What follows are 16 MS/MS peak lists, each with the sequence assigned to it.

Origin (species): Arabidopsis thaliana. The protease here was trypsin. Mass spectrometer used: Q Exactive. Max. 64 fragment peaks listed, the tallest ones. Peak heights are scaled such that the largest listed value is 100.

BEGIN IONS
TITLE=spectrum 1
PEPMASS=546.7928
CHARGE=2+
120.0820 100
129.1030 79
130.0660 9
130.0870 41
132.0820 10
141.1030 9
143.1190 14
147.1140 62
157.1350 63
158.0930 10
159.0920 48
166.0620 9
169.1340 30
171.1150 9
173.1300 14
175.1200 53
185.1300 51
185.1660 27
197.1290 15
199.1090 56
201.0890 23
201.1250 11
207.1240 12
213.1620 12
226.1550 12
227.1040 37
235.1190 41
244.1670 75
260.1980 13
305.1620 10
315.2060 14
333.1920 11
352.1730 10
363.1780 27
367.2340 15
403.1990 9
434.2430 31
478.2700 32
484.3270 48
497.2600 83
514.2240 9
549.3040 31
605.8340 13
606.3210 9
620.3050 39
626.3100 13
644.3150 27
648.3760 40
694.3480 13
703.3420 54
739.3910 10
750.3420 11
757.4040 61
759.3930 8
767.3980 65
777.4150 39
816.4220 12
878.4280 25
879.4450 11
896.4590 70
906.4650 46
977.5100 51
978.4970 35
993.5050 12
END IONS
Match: VPEGFTFAPK 0.99
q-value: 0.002
Residues whose order the peaks leave open: E3-F7
Peak labels: 120.0820 [F immonium], 129.1030 [y1-H2O], 130.0870 [y1-NH3], 147.1140 [y1], 169.1340 [a2], 197.1290 [b2], 226.1550 [y2-H2O], 244.1670 [y2], 315.2060 [y3], 497.2600 [y9^2], 879.4450 [y8-NH3], 896.4590 [y8], 993.5050 [y9]

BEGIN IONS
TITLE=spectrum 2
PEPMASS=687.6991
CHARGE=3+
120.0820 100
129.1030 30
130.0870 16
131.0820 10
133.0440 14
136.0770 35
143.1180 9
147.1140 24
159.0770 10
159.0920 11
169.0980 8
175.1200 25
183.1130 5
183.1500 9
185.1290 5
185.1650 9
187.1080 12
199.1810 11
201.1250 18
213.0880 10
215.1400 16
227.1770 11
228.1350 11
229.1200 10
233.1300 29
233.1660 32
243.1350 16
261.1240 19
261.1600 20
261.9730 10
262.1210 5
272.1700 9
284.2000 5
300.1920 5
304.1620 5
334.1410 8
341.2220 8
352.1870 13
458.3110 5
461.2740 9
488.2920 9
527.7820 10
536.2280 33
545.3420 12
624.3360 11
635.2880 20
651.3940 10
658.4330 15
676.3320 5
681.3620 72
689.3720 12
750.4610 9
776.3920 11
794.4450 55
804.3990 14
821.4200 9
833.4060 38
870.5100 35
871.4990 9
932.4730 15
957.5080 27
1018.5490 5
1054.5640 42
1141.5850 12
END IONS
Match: FLLNFGEVSPYLGYNSLK 0.99
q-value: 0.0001
Residues whose order the peaks leave open: F1-L2, L3-N4, F5-E7, N15-L17
Peak labels: 120.0820 [F immonium], 129.1030 [y1-H2O], 130.0870 [y1-NH3], 136.0770 [Y immonium], 147.1140 [y1], 169.0980 [internal VS-H2O], 183.1130 [internal SL-H2O], 187.1080 [internal VS], 199.1810 [internal LL-CO], 201.1250 [internal SL], 227.1770 [internal LL], 228.1350 [internal LN], 229.1200 [internal EV], 233.1300 [internal PY-CO], 233.1660 [a2], 261.1240 [internal PY], 261.1600 [b2], 262.1210 [internal NF], 304.1620 [y5-NH3^2], 334.1410 [internal FGE], 341.2220 [internal LLN], 461.2740 [y4], 488.2920 [b4], 527.7820 [y9^2], 624.3360 [y5], 681.3620 [y6], 794.4450 [y7], 804.3990 [b7-NH3], 821.4200 [b7], 957.5080 [y8], 1054.5640 [y9], 1141.5850 [y10]

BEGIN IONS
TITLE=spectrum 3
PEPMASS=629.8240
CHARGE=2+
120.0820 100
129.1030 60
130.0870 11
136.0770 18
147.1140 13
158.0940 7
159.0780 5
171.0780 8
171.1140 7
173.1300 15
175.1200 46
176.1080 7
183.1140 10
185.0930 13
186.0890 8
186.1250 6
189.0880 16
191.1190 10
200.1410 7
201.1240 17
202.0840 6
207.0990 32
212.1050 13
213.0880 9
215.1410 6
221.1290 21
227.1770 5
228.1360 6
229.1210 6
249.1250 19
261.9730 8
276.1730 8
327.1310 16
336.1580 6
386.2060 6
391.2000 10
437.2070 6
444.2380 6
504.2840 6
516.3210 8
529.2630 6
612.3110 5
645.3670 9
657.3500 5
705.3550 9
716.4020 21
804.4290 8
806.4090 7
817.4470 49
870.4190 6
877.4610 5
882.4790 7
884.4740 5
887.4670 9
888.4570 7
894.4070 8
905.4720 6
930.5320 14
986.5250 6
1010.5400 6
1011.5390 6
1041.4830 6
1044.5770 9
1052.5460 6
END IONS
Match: FKDISNVTFTS 0.99
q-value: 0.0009
Residues whose order the peaks leave open: F1-K2, S5-N6, T10-S11
Peak labels: 120.0820 [F immonium], 189.0880 [y2-H2O], 207.0990 [y2], 276.1730 [b2], 336.1580 [y3-H2O], 391.2000 [b3], 437.2070 [y4-H2O], 444.2380 [b8-H2O^2], 504.2840 [b4], 705.3550 [b6], 804.4290 [b7], 887.4670 [b8-H2O], 888.4570 [b8-NH3], 905.4720 [b8], 1052.5460 [b9]

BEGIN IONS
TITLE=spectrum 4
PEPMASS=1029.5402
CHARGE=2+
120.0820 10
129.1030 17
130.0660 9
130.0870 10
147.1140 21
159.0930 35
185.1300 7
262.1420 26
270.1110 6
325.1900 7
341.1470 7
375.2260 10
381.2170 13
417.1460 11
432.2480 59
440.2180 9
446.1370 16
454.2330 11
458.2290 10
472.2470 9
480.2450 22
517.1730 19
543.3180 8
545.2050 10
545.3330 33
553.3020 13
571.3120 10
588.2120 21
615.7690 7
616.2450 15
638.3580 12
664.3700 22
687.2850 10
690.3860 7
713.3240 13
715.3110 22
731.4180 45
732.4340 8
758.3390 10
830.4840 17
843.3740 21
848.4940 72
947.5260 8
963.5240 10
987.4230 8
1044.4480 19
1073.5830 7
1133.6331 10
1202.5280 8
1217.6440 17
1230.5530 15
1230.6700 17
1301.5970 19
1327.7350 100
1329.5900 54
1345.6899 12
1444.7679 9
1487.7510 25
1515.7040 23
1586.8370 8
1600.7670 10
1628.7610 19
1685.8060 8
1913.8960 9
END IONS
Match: LAGTEVC[Carbamidomethyl]PPGLDPITGVFSK 0.99
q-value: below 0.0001
Residues whose order the peaks leave open: L1-A2, G3-E5, G10-L11, P13-I14, T15-V17, F18-S19
Peak labels: 120.0820 [F immonium], 129.1030 [y1-H2O], 130.0870 [y1-NH3], 147.1140 [y1], 185.1300 [b2], 325.1900 [b4-H2O], 381.2170 [y3], 454.2330 [b5-H2O], 472.2470 [b5], 543.3180 [a6], 553.3020 [b6-H2O], 571.3120 [b6], 638.3580 [y6], 664.3700 [y13^2], 830.4840 [y8-H2O], 848.4940 [y8], 963.5240 [y9], 1133.6331 [y11], 1230.6700 [y12], 1327.7350 [y13], 1487.7510 [y14], 1586.8370 [y15]

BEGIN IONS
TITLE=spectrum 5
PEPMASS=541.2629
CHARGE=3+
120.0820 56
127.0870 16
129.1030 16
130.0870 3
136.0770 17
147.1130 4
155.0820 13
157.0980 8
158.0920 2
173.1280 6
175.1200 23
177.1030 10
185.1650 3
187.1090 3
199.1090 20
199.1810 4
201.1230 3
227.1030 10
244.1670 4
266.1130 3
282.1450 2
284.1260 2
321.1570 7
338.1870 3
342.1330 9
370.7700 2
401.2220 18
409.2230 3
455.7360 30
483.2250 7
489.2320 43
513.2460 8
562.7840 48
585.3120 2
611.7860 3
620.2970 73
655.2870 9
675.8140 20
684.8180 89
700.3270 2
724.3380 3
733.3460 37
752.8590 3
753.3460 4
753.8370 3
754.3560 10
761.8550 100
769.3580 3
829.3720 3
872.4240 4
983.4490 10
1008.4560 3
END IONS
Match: VGPEDVDRVDMAYR 0.99
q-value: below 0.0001
Residues whose order the peaks leave open: D10-M11
Peak labels: 127.0870 [internal GP-CO], 129.1030 [a2], 136.0770 [Y immonium], 155.0820 [internal GP], 157.0980 [b2], 158.0920 [y1-NH3], 175.1200 [y1], 199.1090 [internal PE-CO], 227.1030 [internal PE], 266.1130 [internal GPE-H2O], 284.1260 [internal GPE], 321.1570 [y2-NH3], 338.1870 [y2], 342.1330 [internal PED], 409.2230 [y3], 455.7360 [y7^2], 489.2320 [y12^3], 513.2460 [y8^2], 562.7840 [y9^2], 611.7860 [y10-NH3^2], 620.2970 [y10^2], 655.2870 [y5], 675.8140 [y11-H2O^2], 684.8180 [y11^2], 724.3380 [b13^2], 733.3460 [y12^2], 752.8590 [y13-H2O^2], 753.3460 [y13-NH3^2], 754.3560 [y6], 761.8550 [y13^2], 1008.4560 [y8-NH3]

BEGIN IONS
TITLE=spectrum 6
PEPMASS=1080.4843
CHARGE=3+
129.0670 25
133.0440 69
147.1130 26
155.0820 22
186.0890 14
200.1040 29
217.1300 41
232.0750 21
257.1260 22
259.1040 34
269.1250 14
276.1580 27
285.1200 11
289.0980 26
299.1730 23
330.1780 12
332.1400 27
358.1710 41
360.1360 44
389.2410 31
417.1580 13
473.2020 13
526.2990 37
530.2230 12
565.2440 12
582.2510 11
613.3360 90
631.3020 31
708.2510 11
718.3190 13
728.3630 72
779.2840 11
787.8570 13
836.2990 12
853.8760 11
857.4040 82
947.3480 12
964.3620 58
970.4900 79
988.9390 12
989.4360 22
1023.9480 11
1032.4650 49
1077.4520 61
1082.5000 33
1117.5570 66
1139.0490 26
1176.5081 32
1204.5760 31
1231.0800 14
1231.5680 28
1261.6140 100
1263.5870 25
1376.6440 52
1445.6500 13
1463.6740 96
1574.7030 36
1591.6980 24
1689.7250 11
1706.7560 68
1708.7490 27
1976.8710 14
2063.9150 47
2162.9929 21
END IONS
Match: AGAC[Carbamidomethyl]STC[Carbamidomethyl]AGQIVSGNVDQSDGSFLEDSHLEK 0.99
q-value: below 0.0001
Residues whose order the peaks leave open: A1-G2, S5-C7, G14-V16, D17-Q18
Peak labels: 129.0670 [b2], 133.0440 [C(cam) immonium], 147.1130 [y1], 186.0890 [internal GQ], 200.1040 [b3], 232.0750 [internal AC[Carbamidomethyl]], 257.1260 [internal AGQ], 259.1040 [internal SGN], 276.1580 [y2], 289.0980 [internal GAC[Carbamidomethyl]], 299.1730 [internal GQI], 332.1400 [a4], 358.1710 [internal VSGN], 360.1360 [b4], 389.2410 [y3], 417.1580 [internal C[Carbamidomethyl]AGQ], 526.2990 [y4], 613.3360 [y5], 631.3020 [y11^2], 708.2510 [b7], 728.3630 [y6], 779.2840 [b8], 787.8570 [y14-NH3^2], 836.2990 [b9], 853.8760 [y15^2], 857.4040 [y7], 947.3480 [b10-NH3], 964.3620 [b10], 970.4900 [y8], 988.9390 [y18^2], 989.4360 [y18^2 M+1], 1023.9480 [y19-NH3^2], 1032.4650 [y19^2], 1077.4520 [b11], 1117.5570 [y9], 1176.5081 [b12], 1204.5760 [y10], 1231.0800 [y23^2], 1261.6140 [y11], 1376.6440 [y12], 1445.6500 [y13-H2O], 1463.6740 [y13], 1574.7030 [y14-NH3], 1689.7250 [y15-NH3], 1706.7560 [y15], 1976.8710 [y18], 2063.9150 [y19], 2162.9929 [y20]

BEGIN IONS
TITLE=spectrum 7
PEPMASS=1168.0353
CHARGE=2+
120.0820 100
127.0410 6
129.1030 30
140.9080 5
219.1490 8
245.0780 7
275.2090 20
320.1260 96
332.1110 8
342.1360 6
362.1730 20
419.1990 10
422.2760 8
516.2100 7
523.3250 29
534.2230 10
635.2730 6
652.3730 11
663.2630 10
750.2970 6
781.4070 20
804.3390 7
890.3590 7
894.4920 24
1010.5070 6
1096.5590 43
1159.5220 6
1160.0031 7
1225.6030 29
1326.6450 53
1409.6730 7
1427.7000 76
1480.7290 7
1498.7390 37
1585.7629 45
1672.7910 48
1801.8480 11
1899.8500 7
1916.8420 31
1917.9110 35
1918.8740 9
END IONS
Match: GDFVDESSATTESDLEETFKK 0.99
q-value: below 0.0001
Residues whose order the peaks leave open: G1-F3, S13-D14
Peak labels: 120.0820 [F immonium], 129.1030 [y1-H2O], 245.0780 [internal DE], 275.2090 [y2], 320.1260 [b3], 332.1110 [internal DES], 362.1730 [internal DFV], 419.1990 [b4], 422.2760 [y3], 516.2100 [b5-H2O], 523.3250 [y4], 534.2230 [b5], 635.2730 [a6], 652.3730 [y5], 663.2630 [b6], 750.2970 [b7], 781.4070 [y6], 890.3590 [b9-H2O], 894.4920 [y7], 1096.5590 [y9], 1159.5220 [p-NH3^2], 1225.6030 [y10], 1326.6450 [y11], 1409.6730 [y12-H2O], 1427.7000 [y12], 1480.7290 [y13-H2O], 1498.7390 [y13], 1585.7629 [y14], 1672.7910 [y15], 1801.8480 [y16], 1899.8500 [y17-NH3], 1916.8420 [y17]

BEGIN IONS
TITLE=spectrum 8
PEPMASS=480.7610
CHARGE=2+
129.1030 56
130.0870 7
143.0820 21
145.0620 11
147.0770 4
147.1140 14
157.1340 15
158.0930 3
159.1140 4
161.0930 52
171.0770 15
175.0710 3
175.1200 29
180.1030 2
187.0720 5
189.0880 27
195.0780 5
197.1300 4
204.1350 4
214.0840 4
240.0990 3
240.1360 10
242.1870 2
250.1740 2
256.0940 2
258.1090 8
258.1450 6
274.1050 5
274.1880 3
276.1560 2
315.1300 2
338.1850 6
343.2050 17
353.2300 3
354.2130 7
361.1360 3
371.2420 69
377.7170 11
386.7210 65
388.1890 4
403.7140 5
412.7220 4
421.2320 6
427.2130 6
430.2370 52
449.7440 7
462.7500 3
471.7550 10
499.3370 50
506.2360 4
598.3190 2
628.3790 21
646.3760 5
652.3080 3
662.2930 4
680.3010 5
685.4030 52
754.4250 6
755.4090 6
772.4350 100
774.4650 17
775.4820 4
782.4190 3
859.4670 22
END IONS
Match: TSSGEKPVR 0.99
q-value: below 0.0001
Residues whose order the peaks leave open: none
Peak labels: 145.0620 [internal SG], 147.0770 [internal SS-CO], 158.0930 [y1-NH3], 161.0930 [a2], 171.0770 [b2-H2O], 175.0710 [internal SS], 175.1200 [y1], 187.0720 [internal GE], 189.0880 [b2], 197.1300 [internal PV], 240.1360 [internal EK-H2O], 250.1740 [y4^2], 256.0940 [internal SGE-H2O], 258.1090 [b3-H2O], 258.1450 [internal EK], 274.1050 [internal SGE], 274.1880 [y2], 315.1300 [b4-H2O], 343.2050 [y6^2], 353.2300 [y3-H2O], 354.2130 [y3-NH3], 361.1360 [internal SSGE], 371.2420 [y3], 377.7170 [y7-H2O^2], 386.7210 [y7^2], 421.2320 [y8-H2O^2], 430.2370 [y8^2], 471.7550 [p-H2O^2], 499.3370 [y4], 628.3790 [y5], 685.4030 [y6], 754.4250 [y7-H2O], 755.4090 [y7-NH3], 772.4350 [y7], 859.4670 [y8]

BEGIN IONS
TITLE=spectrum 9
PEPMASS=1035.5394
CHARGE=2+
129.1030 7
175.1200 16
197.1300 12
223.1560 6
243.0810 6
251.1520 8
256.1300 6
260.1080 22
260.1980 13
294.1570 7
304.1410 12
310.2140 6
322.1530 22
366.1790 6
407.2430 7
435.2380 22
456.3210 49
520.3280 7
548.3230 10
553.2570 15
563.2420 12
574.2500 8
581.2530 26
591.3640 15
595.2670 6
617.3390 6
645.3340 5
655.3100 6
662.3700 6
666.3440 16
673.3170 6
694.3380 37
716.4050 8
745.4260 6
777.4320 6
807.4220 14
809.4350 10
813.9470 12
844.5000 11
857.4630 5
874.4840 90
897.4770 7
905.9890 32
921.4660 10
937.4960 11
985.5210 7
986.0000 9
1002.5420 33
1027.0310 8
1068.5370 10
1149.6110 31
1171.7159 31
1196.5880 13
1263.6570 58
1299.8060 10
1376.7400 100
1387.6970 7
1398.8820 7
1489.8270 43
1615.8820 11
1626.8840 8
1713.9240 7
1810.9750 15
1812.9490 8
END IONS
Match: VC[Carbamidomethyl]PSHILNFQPGEAFVVR 0.99
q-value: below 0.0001
Residues whose order the peaks leave open: G12-E13, F15-V17
Peak labels: 175.1200 [y1], 223.1560 [internal HI-CO], 251.1520 [internal HI], 260.1080 [b2], 304.1410 [internal PSH-H2O], 322.1530 [internal PSH], 435.2380 [internal PSHI], 520.3280 [y4], 548.3230 [internal PSHIL], 553.2570 [a5], 563.2420 [b5-H2O], 581.2530 [b5], 591.3640 [y5], 662.3700 [internal PSHILN], 666.3440 [a6], 694.3380 [b6], 777.4320 [y7], 807.4220 [b7], 813.9470 [y14^2], 857.4630 [y15^2], 874.4840 [y8], 897.4770 [y16-NH3^2], 905.9890 [y16^2], 921.4660 [b8], 985.5210 [y9-NH3], 986.0000 [y17^2], 1002.5420 [y9], 1027.0310 [p-NH3^2], 1068.5370 [b9], 1149.6110 [y10], 1196.5880 [b10], 1263.6570 [y11], 1376.7400 [y12], 1489.8270 [y13], 1626.8840 [y14], 1713.9240 [y15], 1810.9750 [y16]

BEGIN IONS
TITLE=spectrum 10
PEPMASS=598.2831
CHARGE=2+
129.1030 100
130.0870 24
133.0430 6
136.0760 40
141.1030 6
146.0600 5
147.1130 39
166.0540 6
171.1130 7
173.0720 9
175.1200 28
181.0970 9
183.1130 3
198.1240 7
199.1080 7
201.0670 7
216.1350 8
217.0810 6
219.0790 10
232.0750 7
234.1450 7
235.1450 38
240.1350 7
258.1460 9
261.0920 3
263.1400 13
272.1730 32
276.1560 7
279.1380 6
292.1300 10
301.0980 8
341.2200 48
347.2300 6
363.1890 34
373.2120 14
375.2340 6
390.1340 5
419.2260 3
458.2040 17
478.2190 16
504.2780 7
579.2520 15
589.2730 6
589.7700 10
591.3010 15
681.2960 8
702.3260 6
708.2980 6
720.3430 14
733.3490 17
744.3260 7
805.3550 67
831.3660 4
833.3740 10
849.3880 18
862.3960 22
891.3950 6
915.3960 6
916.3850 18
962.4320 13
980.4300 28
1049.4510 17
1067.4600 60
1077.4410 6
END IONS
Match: KSMEELDSEK 0.99
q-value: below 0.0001
Residues whose order the peaks leave open: none
Peak labels: 129.1030 [y1-H2O], 130.0870 [y1-NH3], 147.1130 [y1], 198.1240 [b2-H2O], 199.1080 [b2-NH3], 216.1350 [b2], 258.1460 [y2-H2O], 276.1560 [y2], 363.1890 [y3], 390.1340 [internal MEE], 458.2040 [b4-H2O], 478.2190 [y4], 589.2730 [p-H2O^2], 589.7700 [p-NH3^2], 591.3010 [y5], 720.3430 [y6], 833.3740 [b7], 849.3880 [y7], 980.4300 [y8], 1049.4510 [b9], 1067.4600 [y9]

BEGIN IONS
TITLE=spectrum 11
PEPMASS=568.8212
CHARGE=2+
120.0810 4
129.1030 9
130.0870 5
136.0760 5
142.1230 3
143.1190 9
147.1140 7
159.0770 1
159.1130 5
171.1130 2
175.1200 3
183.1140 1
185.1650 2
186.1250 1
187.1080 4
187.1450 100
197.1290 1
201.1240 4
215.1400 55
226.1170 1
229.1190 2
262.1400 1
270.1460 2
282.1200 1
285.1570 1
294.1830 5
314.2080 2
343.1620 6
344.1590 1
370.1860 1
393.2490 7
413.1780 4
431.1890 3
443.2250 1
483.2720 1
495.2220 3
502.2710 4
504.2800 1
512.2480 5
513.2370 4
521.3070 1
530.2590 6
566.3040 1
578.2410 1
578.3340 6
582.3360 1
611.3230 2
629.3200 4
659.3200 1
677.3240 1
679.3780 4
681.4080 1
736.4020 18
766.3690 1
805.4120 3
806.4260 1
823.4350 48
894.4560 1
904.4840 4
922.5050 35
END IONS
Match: TLVSGTGQVFK 0.99
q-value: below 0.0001
Residues whose order the peaks leave open: T1-L2
Peak labels: 120.0810 [F immonium], 129.1030 [y1-H2O], 130.0870 [y1-NH3], 147.1140 [y1], 159.0770 [internal GT], 159.1130 [internal VS-CO], 187.1080 [internal VS], 187.1450 [a2], 197.1290 [b2-H2O], 215.1400 [b2], 285.1570 [internal GQV], 294.1830 [y2], 314.2080 [b3], 344.1590 [internal GTGQ], 393.2490 [y3], 504.2800 [y4-NH3], 521.3070 [y4], 578.3340 [y5], 679.3780 [y6], 736.4020 [y7], 805.4120 [y8-H2O], 823.4350 [y8], 904.4840 [y9-H2O], 922.5050 [y9]

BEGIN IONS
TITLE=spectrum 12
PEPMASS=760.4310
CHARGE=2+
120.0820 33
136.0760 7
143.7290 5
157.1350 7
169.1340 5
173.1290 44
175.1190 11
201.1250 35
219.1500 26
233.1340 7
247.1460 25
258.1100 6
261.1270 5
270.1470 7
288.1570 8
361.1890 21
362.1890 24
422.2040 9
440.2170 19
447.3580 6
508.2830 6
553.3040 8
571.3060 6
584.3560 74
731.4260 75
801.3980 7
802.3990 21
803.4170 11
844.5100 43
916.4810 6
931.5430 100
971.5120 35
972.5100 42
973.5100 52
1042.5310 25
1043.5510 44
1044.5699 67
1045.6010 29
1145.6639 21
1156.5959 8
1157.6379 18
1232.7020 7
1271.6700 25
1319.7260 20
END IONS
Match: SLSSTLSLFPALAGR 0.99
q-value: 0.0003
Residues whose order the peaks leave open: S1-L2, T5-L6, P10-G14
Peak labels: 120.0820 [F immonium], 173.1290 [a2], 175.1190 [y1], 201.1250 [b2], 270.1470 [b3-H2O], 288.1570 [b3], 571.3060 [b6-H2O], 584.3560 [y6], 731.4260 [y7], 844.5100 [y8], 931.5430 [y9], 1145.6639 [y11], 1232.7020 [y12], 1319.7260 [y13]

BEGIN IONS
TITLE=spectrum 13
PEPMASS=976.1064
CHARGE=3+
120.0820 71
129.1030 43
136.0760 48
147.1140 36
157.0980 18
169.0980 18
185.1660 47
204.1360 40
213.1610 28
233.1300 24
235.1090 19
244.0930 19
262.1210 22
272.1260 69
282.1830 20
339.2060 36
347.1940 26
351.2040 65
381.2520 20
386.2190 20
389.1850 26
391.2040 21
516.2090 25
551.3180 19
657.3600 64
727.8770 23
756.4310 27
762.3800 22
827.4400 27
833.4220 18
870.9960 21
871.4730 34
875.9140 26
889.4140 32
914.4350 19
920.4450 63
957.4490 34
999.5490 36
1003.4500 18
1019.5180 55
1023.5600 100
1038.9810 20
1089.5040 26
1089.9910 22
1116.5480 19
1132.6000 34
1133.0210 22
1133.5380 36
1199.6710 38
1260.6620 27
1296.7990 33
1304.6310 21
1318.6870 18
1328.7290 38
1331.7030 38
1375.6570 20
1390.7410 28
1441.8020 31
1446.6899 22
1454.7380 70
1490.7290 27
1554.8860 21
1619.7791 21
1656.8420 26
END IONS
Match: VGDFNESTYYMEGDTGHPVFETVFGK 0.99
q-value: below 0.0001
Residues whose order the peaks leave open: V1-G2, F4-E6, G13-D14, T15-H17, P18-V19, F20-E21, T22-V23
Peak labels: 120.0820 [F immonium], 129.1030 [a2], 136.0760 [Y immonium], 147.1140 [y1], 157.0980 [b2], 204.1360 [y2], 272.1260 [b3], 351.2040 [y3], 516.2090 [b5-NH3], 551.3180 [y5], 827.4400 [y7], 875.9140 [y16^2], 957.4490 [y17^2], 1023.5600 [y9], 1038.9810 [y18^2], 1089.5040 [y19^2], 1133.0210 [y20^2], 1318.6870 [y12], 1490.7290 [y14], 1619.7791 [y15]

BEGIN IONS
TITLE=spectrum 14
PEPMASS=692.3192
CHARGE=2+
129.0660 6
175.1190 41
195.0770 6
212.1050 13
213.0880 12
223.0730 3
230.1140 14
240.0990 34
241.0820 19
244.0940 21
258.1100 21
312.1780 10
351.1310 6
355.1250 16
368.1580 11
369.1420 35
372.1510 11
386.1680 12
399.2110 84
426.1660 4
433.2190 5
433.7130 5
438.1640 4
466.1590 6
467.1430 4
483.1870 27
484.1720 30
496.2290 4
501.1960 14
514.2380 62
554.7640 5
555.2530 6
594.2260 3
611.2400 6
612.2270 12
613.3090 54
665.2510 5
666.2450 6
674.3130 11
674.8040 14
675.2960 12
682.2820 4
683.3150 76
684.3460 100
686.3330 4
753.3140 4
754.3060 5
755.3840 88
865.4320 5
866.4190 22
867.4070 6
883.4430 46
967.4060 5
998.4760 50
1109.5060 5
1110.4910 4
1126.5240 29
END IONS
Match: QEQDQAAVDSHR 0.99
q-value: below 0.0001
Residues whose order the peaks leave open: Q1-E2
Peak labels: 175.1190 [y1], 230.1140 [a2], 240.0990 [b2-H2O], 241.0820 [b2-NH3], 244.0940 [internal QD], 258.1100 [b2], 312.1780 [y2], 368.1580 [b3-H2O], 369.1420 [b3-NH3], 372.1510 [internal QDQ], 386.1680 [b3], 399.2110 [y3], 433.2190 [y8-H2O^2], 433.7130 [y8-NH3^2], 483.1870 [b4-H2O], 484.1720 [b4-NH3], 496.2290 [y4-H2O], 501.1960 [b4], 514.2380 [y4], 554.7640 [y10-H2O^2], 555.2530 [y10-NH3^2], 611.2400 [b5-H2O], 612.2270 [b5-NH3], 613.3090 [y5], 682.2820 [b6-H2O], 683.3150 [p-H2O^2], 684.3460 [y6], 753.3140 [b7-H2O], 754.3060 [b7-NH3], 755.3840 [y7], 865.4320 [y8-H2O], 866.4190 [y8-NH3], 883.4430 [y8], 967.4060 [b9-H2O], 998.4760 [y9], 1109.5060 [y10-NH3], 1126.5240 [y10]

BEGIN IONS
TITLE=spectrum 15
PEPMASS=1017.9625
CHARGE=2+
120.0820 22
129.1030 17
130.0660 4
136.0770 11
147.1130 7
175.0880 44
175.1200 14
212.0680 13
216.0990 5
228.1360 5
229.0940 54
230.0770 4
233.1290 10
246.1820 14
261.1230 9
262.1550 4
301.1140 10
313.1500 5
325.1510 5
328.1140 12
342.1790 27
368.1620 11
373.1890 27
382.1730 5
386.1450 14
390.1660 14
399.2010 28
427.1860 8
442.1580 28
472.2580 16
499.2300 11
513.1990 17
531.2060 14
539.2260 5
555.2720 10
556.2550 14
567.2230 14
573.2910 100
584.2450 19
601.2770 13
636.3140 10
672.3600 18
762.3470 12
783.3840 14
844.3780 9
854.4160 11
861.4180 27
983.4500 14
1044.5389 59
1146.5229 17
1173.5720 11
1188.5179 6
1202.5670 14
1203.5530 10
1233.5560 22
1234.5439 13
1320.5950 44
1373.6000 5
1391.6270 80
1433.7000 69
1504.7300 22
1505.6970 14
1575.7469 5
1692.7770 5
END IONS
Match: ETNDAIASSYEAFTSWSR 0.99
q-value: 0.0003
Residues whose order the peaks leave open: E1-D4, T14-W16
Peak labels: 120.0820 [F immonium], 136.0770 [Y immonium], 175.1200 [y1], 262.1550 [y2], 301.1140 [internal NDA], 328.1140 [b3-NH3], 442.1580 [b4-H2O], 513.1990 [b5-H2O], 531.2060 [b5], 636.3140 [y5], 783.3840 [y6], 854.4160 [y7], 983.4500 [y8], 1146.5229 [y9], 1233.5560 [y10], 1234.5439 [b12-H2O], 1320.5950 [y11], 1373.6000 [y12-H2O], 1391.6270 [y12], 1504.7300 [y13], 1575.7469 [y14]

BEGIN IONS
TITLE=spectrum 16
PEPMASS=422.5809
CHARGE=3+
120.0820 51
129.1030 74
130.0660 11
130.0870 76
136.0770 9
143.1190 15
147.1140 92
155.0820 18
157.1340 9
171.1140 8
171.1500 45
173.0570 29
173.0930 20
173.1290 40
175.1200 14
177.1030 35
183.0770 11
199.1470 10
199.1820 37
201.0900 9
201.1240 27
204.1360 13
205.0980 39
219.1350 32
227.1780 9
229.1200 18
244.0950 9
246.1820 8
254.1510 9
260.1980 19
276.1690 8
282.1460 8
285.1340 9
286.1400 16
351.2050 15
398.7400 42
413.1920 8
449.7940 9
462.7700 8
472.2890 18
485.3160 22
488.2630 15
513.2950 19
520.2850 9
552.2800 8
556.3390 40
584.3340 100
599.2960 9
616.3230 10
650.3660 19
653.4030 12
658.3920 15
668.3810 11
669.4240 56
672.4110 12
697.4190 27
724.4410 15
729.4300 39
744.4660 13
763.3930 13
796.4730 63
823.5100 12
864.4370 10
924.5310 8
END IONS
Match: ILDGAPLRPADK 0.90
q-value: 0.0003
Residues whose order the peaks leave open: G4-A5, P6-D11
Peak labels: 129.1030 [y1-H2O], 130.0870 [y1-NH3], 147.1140 [y1], 199.1820 [a2], 227.1780 [b2], 244.0950 [internal DGA], 286.1400 [internal LDG], 398.7400 [y7^2], 462.7700 [y9^2], 520.2850 [y10^2], 650.3660 [internal PLRPAD], 796.4730 [y7], 924.5310 [y9]